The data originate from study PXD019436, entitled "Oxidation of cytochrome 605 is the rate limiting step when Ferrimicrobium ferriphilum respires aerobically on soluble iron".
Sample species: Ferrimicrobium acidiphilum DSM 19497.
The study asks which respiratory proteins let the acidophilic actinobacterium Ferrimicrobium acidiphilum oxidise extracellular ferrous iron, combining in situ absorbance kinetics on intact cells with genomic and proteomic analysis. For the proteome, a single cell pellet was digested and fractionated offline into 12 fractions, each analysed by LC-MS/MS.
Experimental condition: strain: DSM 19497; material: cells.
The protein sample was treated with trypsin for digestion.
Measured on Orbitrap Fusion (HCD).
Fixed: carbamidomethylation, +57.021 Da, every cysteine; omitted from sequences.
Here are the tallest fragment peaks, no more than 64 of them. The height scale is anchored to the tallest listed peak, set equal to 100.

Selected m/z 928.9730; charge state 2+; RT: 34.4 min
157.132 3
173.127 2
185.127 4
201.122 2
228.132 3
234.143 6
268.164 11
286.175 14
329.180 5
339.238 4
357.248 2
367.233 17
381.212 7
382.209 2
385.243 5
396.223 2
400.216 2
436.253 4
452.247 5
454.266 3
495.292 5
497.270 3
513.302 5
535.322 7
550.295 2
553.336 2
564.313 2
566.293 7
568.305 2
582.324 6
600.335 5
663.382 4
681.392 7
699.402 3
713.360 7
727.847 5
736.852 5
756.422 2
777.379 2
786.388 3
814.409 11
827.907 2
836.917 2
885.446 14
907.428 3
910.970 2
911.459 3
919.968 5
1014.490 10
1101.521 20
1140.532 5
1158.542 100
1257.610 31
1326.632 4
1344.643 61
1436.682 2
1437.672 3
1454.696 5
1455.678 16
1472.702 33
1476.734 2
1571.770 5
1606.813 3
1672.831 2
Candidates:
#1 ALTVQSVGSQ[+0.9840]ATFNAFSK (99%)
Intensity explained: 89%
Bond coverage: 15 of 17
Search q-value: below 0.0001
Species: Ferrimicrobium acidiphilum
Order not shown by the fragments: A1-L2, S17-K18
Peak annotations: 234.143: y2, 381.212: y3, 452.247: y4, 566.293: y5, 713.360: y6, 814.409: y7, 885.446: y8, 1014.490: y9, 1101.521: y10, 1158.542: y11, 1257.610: y12, 1344.643: y13, 1472.702: y14, 736.852: y14++, 1571.770: y15, 786.388: y15++, 1672.831: y16, 836.917: y16++, 185.127: b2, 286.175: b3, 385.243: b4, 513.302: b5, 600.335: b6, 699.402: b7, 756.422: b8, 1476.734: b15, 1140.532: y11-H2O, 1326.632: y13-H2O, 1454.696: y14-H2O, 1455.678: y14-NH3, 727.847: y14-H2O++, 777.379: y15-H2O++, 827.907: y16-H2O++, 268.164: b3-H2O, 367.233: b4-H2O, 495.292: b5-H2O, 582.324: b6-H2O, 681.392: b7-H2O, 157.132: a2, 357.248: a4, 919.968: parent-H2O++, 173.127: TV-CO internal, 201.122: TV internal, 228.132: VQ internal, 329.180: TVQ internal